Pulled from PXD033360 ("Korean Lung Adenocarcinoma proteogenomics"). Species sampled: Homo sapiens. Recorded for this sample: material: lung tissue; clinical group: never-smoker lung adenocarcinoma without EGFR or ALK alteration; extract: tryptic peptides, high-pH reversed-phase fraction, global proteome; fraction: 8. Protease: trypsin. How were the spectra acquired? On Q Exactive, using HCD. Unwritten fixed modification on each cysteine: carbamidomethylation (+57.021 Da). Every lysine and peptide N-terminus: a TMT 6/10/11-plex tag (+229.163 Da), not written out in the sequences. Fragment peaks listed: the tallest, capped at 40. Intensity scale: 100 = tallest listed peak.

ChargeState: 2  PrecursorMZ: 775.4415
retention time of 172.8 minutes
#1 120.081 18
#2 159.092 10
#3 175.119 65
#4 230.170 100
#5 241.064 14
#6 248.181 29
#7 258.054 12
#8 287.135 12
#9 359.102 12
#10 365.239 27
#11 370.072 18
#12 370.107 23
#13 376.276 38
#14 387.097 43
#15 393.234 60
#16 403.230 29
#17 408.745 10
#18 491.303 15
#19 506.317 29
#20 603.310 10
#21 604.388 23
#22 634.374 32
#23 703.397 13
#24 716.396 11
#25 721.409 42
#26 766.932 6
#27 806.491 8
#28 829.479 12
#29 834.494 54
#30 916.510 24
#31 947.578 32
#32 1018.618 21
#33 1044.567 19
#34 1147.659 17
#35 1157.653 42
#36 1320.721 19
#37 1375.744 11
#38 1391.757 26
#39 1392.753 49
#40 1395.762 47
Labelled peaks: {"230.170": "intact tag", "175.119": "y1+", "393.234": "b1+", "834.494": "b5+", "721.409": "b4+", "1157.653": "y10+", "634.374": "b3+", "947.578": "b6+", "506.317": "b2+", "403.230": "y3+", "365.239": "a1+", "916.510": "y8+", "1018.618": "b7+", "1044.567": "y9+", "1147.659": "b8+", "703.397": "b4-H2O+", "829.479": "y7+", "287.135": "y2-NH3+", "716.396": "y6+", "603.310": "y5+", "766.932": "prec-NH3++"}
Interpretation: YLQSLLAEVER (99%)
Chemical formula: C67[13C]4H117N16[15N]O21; Monoisotopic mass: 1548.8714 Da; Matched intensity: 61%; Bond coverage: 9 of 10; Protein: Luc7-like protein 3 (LUC7L3, O95232); Taxon: Homo sapiens; Measured neutral mass: 1548.868 Da; Order taken from the database: V9-E10